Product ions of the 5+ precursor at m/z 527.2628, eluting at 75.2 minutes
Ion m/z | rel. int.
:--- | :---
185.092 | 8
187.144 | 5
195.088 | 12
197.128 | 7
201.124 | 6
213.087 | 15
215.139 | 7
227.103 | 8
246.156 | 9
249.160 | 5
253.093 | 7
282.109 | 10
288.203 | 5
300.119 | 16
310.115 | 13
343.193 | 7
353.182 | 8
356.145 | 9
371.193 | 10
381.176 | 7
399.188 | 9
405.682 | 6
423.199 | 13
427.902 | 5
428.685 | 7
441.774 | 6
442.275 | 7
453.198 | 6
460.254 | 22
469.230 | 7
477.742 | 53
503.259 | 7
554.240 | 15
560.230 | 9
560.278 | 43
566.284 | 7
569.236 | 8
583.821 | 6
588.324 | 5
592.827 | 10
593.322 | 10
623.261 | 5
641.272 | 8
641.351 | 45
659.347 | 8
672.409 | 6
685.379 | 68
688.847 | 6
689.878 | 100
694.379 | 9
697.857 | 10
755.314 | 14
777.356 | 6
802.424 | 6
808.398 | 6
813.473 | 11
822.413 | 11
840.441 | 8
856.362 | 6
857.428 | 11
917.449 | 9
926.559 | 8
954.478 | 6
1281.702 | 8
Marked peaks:
288.20: y2
588.32: y4
685.38: y5
343.19: y5^2+
813.47: y6
926.56: y7
592.83: y9^2+
1281.70: y10
641.35: y10^2+
427.90: y10^3+
689.88: y11^2+
460.25: y11^3+
840.44: y14^2+
195.09: b2
310.12: b3
423.20: b4
554.24: b5
641.27: b6
755.31: b7
856.36: b8
428.69: b8^2+
583.82: y9-H2O^2+
623.26: b6-H2O
569.24: b11-H2O^2+
185.09: int(PD-CO)
197.13: int(VP)
213.09: int(PD)
227.10: int(PE)
253.09: int(HD)
282.11: int(PDS-H2O)
300.12: int(PDS)
356.15: int(PEE)
399.19: int(PDSV)
453.20: int(PPEE)
469.23: int(PEEL)
566.28: int(PPEEL)
694.38: int(PPEELK)
Leading candidate: GHDLMSNTPDSVPPEELKPYHIR
Probability: 0.99
Modified residues: none | Elemental formula: C115H178N32O37S | Calculated monoisotopic mass: 2631.2751 Da | Error: +0.9 ppm | Matched intensity: 65% | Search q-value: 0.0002 | Protein: Aspartate--tRNA ligase, mitochondrial (DARS2, Q6PI48) | Protein positions: 610-632 | Precursor neutral mass: 2631.278 Da | Residues the ladder does not order: G1-H2, D10-V12, Y20-H21, I22-R23

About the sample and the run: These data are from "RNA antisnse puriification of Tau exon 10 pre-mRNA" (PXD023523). The sample material stems from Homo sapiens. Sample conditions: strain: SH-SY5Y; material: cells; genotype: stably expressing Tau minigene; treatment: Tau minigene pre-mRNA probe pull-down; extract: RNA antisense purification after UV crosslinking. For digestion, trypsin was used. Spectra from Q Exactive HF, fragmentation method HCD.